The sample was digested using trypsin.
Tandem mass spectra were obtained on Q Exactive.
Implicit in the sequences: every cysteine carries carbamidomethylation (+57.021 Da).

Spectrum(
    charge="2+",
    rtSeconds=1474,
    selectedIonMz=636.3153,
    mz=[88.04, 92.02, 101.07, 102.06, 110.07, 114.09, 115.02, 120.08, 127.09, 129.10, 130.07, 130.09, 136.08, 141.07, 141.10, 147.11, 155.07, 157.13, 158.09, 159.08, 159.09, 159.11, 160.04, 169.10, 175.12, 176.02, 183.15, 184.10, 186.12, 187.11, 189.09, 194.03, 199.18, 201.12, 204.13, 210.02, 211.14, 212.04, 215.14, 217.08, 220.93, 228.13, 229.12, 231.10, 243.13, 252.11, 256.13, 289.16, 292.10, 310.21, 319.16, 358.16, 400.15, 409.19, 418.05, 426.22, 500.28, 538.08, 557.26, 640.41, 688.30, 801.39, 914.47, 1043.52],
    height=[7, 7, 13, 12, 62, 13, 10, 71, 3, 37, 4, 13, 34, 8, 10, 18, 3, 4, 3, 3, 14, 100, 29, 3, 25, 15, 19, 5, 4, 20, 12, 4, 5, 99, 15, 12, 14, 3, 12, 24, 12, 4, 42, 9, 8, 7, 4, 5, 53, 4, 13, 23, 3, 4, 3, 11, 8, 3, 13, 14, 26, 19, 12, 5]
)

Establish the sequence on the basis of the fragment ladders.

Precursor m/z 636.3153, charge 2+, neutral mass 1270.616 Da.

With water plus a proton (19.018) as the starting point, the y ladder from the C-terminus reads:
y1 175.12: +156.10 = R
y2 289.16: +114.04 = N
y3 426.22: +137.06 = H
y4 557.26: +131.04 = M
y5 688.30: +131.04 = M
y6 801.39: +113.09 = L/I
y7 914.47: +113.08 = L/I
y8 1043.52: +129.05 = E
Last y -> MH+ (whole peptide): 228.10 = perhaps D + L/I, or E + V, or M + P, or N + N (order unknown)

With a proton (1.007) as the starting point, the b ladder from the N-terminus reads:
b2 229.12: +228.11 = perhaps D + L/I, or E + V, or M + P (order unknown)
b3 358.16: +129.04 = E

That gives [gap 228.11]ELLMMHNR; these steps do not settle the rest. Leu and Ile weigh the same, so both are written L.

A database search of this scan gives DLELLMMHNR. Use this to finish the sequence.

228.11 Da is DL, whose residues add up to 228.111.
Its calculated mass is 1270.616 Da, and the precursor gives 1270.616.

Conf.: confident
Peak annotations: a2 201.12, immonium H 110.07, b2 229.12, y5 688.30, y1 175.12, b3 358.16, y6 801.39, y4 557.26, immonium E 102.06, y7 914.47, y3 426.22, a1 88.04, y2 289.16, y8 1043.52, y3-NH3 409.19, MMH internal 400.15, y1-NH3 158.09